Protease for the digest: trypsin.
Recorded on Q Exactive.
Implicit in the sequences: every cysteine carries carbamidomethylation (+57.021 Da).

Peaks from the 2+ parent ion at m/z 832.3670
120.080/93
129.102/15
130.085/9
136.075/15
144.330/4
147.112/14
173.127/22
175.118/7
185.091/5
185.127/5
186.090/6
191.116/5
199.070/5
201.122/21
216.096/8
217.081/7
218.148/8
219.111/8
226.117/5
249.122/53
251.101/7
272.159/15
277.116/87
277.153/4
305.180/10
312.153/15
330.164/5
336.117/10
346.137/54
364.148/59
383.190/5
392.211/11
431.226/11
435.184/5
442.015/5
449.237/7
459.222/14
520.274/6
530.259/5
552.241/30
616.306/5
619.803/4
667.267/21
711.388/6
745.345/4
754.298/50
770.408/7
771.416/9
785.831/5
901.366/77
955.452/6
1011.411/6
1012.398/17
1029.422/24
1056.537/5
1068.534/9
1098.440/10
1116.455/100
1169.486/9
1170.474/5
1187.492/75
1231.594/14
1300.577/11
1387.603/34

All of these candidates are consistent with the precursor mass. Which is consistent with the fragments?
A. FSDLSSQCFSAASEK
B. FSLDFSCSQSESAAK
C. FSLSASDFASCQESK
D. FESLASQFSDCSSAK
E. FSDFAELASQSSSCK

D, peptide FESLASQFSDCSSAK. Matched b and y ions per candidate: 1 for A, 2 for B, 1 for C, 15 for D and 1 for E.

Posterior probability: 99%
Fragment matches: imm(F) = 120.08, y1-H2O+ = 129.10, y1-NH3+ = 130.09, y1+ = 147.11, int(LA) = 185.13, int(ES-H2O) = 199.07, y2-NH3+ = 201.12, int(SQ) = 216.10, int(ES) = 217.08, y2+ = 218.15, a2+ = 249.12, int(SLA) = 272.16, b2+ = 277.12, y3+ = 305.18, int(ESL-H2O) = 312.15, int(ESL) = 330.16, b3-H2O+ = 346.14, b3+ = 364.15, y4+ = 392.21, b4-H2O+ = 459.22, b5-H2O+ = 530.26, y5+ = 552.24, y6+ = 667.27, b7-H2O+ = 745.35, y7+ = 754.30, y8+ = 901.37, y9-H2O+ = 1011.41, y9-NH3+ = 1012.40, y9+ = 1029.42, y10-H2O+ = 1098.44, y10+ = 1116.46, y11-H2O+ = 1169.49, y11-NH3+ = 1170.47, y11+ = 1187.49, y12+ = 1300.58, y13+ = 1387.60